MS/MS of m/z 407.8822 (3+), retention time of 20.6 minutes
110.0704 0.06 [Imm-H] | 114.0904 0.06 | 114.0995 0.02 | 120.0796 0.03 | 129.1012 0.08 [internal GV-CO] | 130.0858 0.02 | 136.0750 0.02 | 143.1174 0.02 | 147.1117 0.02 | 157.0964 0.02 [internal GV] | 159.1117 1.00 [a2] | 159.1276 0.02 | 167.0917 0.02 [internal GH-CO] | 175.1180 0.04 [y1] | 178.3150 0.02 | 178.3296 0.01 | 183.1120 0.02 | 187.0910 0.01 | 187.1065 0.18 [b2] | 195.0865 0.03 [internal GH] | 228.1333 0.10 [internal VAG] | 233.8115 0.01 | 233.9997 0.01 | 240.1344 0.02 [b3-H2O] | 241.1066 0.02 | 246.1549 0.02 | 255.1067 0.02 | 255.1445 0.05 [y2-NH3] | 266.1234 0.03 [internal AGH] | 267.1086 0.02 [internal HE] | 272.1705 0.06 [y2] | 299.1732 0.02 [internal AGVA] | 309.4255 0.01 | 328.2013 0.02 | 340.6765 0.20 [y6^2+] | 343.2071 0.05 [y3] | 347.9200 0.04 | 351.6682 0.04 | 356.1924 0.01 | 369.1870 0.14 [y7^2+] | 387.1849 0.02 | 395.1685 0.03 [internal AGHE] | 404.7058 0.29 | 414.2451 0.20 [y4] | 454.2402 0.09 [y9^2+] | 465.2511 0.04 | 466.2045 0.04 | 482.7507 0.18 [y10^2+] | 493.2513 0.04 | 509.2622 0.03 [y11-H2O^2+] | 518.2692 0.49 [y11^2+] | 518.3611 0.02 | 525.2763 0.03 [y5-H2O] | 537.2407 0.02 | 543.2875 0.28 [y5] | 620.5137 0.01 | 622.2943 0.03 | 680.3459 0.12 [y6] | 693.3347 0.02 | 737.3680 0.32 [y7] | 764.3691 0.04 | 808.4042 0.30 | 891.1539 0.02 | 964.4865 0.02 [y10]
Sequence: SVAGVAGHEAAPR
Probability correct: 99%
Modifications: none
Formula: C51H84N18O17
Calculated mass: 1220.6262 Da
Mass error: -1.2 ppm
Share of listed intensity explained: 74%
Neutral mass: 1220.625 Da
Termini: one end was not made by the enzyme

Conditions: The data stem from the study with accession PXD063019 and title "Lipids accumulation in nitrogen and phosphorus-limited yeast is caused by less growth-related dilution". The study's record names Yarrowia lipolytica and Rhodotorula toruloides. The sample: strain: IFO0880; material: cells; method: label-free data-dependent acquisition, Orbitrap Fusion Lumos. The proteins were cleaved with trypsin. MS2 fragmentation method: HCD.